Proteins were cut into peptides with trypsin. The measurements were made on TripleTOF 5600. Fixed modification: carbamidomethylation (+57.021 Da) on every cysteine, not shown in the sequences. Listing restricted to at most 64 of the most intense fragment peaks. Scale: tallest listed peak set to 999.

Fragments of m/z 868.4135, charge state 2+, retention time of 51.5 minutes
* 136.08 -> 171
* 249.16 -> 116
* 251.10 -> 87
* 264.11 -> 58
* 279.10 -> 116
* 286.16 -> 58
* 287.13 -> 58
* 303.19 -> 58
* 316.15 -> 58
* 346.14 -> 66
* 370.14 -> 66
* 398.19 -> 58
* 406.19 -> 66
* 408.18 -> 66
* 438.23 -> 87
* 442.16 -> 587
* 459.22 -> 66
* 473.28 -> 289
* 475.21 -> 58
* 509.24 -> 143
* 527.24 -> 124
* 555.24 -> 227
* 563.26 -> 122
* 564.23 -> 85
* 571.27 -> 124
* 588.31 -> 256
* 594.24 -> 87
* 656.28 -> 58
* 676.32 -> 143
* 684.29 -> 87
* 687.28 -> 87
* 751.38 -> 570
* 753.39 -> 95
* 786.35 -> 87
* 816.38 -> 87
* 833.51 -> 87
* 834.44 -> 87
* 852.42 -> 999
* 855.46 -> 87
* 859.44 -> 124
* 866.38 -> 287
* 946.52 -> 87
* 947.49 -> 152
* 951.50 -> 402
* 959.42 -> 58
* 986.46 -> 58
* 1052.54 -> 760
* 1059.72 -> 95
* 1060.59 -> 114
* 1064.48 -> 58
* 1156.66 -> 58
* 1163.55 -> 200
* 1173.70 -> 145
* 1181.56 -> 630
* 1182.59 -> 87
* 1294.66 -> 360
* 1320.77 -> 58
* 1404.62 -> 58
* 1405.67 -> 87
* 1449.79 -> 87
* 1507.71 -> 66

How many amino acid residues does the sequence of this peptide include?
The peptide is 14 residues long.

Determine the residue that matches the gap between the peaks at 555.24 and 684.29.
A difference of 129.05 is observed; it matches glutamate (E), residue mass 129.04.

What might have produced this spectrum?
1. YDYIETVTYDGIQR (prob. 99%)

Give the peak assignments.
Y immonium at 136.08; a2 at 251.10; b2 at 279.10; b3 at 442.16; y4 at 473.28; b4 at 555.24; y5-NH3 at 571.27; y5 at 588.31; b5 at 684.29; y6 at 751.38; y7 at 852.42; b7-H2O at 866.38; y8 at 951.50; y9 at 1052.54; y10-H2O at 1163.55; y10 at 1181.56; y11 at 1294.66

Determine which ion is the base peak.
Ion y7 is the peak at m/z 852.42: the last 7 residues (TYDGIQR), charge 1+.

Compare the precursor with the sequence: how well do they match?
Since the calculated m/z is 868.4123, the error works out to +1.4 ppm.